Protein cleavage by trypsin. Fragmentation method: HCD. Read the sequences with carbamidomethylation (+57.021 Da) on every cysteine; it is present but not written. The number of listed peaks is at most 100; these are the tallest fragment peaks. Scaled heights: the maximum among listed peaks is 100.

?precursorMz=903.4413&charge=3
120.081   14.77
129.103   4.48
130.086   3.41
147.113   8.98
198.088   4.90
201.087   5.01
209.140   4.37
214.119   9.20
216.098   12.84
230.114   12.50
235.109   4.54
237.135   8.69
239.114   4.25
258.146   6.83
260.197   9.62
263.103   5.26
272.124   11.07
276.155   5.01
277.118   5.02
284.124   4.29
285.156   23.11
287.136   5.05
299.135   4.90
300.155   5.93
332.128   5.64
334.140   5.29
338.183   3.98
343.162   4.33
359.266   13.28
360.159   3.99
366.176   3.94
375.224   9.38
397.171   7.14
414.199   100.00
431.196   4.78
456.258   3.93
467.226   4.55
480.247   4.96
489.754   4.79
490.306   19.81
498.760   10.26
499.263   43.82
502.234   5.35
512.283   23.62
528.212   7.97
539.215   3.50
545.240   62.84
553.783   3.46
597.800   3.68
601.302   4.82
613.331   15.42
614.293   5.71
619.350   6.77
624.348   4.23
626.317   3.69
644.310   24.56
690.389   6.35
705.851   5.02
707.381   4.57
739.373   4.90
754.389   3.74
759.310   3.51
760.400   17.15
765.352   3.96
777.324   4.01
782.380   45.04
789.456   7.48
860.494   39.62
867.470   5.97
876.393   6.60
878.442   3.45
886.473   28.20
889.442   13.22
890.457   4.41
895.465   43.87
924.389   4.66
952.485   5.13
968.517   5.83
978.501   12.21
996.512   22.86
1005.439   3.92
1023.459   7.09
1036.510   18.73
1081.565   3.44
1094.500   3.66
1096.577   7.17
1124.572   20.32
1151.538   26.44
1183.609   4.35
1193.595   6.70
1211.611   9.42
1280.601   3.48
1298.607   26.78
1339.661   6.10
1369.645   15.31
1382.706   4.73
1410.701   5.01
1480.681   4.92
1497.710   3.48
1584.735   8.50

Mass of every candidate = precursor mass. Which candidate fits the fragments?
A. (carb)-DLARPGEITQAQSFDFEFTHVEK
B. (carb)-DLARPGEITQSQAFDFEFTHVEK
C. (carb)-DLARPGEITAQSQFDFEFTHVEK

B - (carb)-DLARPGEITQSQAFDFEFTHVEK.

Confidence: high, 99%
Matched peaks:
ion	m/z
immonium F	120.081
y1-18	129.103
y1-17	130.086
y1	147.113
int. QS-18	198.088
int. HV-28	209.140
int. QS	216.098
int. TQ	230.114
int. FD-28	235.109
int. HV	237.135
int. TH	239.114
y2-18	258.146
int. FD	263.103
b2	272.124
y2	276.155
int. FE	277.118
int. PGE	284.124
int. SQA	287.136
int. GEI	300.155
int. AFD	334.140
int. THV	338.183
b3	343.162
int. HVE	366.176
y3	375.224
int. THVE	467.226
b9-18^2+	489.754
b9^2+	498.760
b4	499.263
y4	512.283
int. FDFE	539.215
b10-18^2+	553.783
y5	613.331
int. PGEITQ	626.317
b13^2+	705.851
a7	754.389
y6	760.400
b7-17	765.352
b7	782.380
a8	867.470
b8-17	878.442
y7	889.442
b8	895.465
a9	968.517
b9-18	978.501
b9	996.512
y8	1036.510
a10	1096.577
b10	1124.572
y9	1151.538
a11	1183.609
b11-18	1193.595
b11	1211.611
y10-18	1280.601
y10	1298.607
b12	1339.661
y11	1369.645
a13	1382.706
b13	1410.701
y12-17	1480.681
y12	1497.710
y13	1584.735